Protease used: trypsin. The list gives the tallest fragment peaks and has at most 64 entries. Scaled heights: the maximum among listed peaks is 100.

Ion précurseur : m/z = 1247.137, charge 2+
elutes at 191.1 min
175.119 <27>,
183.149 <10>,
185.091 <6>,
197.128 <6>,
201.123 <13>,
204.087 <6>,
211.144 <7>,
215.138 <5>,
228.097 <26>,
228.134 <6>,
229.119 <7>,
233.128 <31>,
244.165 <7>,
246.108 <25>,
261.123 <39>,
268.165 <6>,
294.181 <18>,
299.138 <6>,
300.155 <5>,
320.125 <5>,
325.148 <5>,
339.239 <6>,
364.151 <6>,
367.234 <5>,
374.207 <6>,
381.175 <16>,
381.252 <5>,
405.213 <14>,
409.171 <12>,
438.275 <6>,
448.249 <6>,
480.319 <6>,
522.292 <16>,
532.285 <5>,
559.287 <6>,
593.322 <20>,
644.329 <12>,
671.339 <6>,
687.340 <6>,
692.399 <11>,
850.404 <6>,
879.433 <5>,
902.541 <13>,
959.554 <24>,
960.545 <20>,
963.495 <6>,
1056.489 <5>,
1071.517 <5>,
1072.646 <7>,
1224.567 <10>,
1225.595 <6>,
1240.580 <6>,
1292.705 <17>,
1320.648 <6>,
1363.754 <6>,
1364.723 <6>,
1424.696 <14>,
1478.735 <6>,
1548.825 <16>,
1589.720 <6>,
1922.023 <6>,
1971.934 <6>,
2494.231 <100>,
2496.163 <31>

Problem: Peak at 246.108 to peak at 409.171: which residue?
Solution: Spacing 163.063 -> tyrosine (Y), residue mass 163.063.

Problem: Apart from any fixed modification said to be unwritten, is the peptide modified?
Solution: The answer is no.

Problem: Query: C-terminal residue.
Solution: That is lysine (K).

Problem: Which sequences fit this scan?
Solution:
#1 SSAYYPYLGQAGYLGPIVAVEFK	confident

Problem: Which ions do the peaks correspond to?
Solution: 228.097 b3-18 | 246.108 b3 | 268.165 int LGP | 294.181 y2 | 300.155 int AVE | 367.234 int GPIV | 374.207 int PYL | 381.175 a4 | 381.252 int LGPI | 405.213 y3-18 | 409.171 b4 | 480.319 int PIVAV | 522.292 y4 | 559.287 int PYLGQ | 593.322 y5 | 692.399 y6 | 902.541 y8 | 959.554 y9 | 1072.646 y10 | 1240.580 b12-18 | 1292.705 y12 | 1363.754 y13 | 1548.825 y15 | 1922.023 y18

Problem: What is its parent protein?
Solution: Sodium/potassium ATPase1 beta subunit (C4PY08), residues 239 to 261.

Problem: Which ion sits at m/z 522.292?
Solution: m/z 522.292 represents y4, namely the last 4 residues (VEFK), charge 1+.

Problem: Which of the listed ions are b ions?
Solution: b3 and b4.